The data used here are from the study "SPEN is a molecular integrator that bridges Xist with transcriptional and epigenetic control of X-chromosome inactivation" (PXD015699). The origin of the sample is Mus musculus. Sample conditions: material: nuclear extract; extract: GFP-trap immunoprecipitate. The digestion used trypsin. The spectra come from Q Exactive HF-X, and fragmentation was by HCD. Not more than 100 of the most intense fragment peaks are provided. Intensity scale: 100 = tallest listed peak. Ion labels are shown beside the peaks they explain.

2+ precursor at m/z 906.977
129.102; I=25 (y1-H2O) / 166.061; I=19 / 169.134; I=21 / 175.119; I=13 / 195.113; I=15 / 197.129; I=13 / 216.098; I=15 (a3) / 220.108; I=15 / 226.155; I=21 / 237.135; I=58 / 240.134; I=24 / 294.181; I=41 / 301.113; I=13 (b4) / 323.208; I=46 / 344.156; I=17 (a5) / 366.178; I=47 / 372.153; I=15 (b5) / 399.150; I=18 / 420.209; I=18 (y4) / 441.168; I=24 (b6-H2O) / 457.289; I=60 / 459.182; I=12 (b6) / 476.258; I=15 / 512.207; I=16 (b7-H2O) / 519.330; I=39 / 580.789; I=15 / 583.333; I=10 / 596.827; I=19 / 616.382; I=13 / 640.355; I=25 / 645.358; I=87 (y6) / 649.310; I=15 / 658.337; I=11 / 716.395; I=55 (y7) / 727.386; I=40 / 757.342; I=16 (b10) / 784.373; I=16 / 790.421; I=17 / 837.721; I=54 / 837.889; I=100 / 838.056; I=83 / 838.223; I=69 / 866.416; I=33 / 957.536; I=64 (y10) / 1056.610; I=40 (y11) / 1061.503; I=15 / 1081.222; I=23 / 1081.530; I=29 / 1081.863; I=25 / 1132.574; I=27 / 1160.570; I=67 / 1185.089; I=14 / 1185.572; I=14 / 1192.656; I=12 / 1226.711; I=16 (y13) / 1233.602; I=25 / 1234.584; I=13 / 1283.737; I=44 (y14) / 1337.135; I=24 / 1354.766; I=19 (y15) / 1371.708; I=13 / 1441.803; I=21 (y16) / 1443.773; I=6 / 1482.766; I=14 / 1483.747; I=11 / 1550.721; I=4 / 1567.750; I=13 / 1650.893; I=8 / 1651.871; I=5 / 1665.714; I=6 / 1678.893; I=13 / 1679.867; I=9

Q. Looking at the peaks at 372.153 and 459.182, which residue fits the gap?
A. Observed difference: 87.029. Matching residue: serine (S). Residue mass: 87.032.

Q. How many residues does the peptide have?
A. The peptide has 21 residues.

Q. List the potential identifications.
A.
* AGDGASAGGLVAAVAPKGSEK (prob. 99%)

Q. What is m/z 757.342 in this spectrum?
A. m/z 757.342 corresponds to b10, i.e. the first 10 residues (AGDGASAGGL), charge 1+.

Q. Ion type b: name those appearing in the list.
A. b4, b5, b6 and b10.

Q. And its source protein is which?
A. Zinc finger protein 609 (Znf609, Q8BZ47), residues 125 to 145; number of other genes with the same peptide: 1.

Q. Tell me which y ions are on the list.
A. y4, y6, y7, y10, y11, y13, y14, y15 and y16.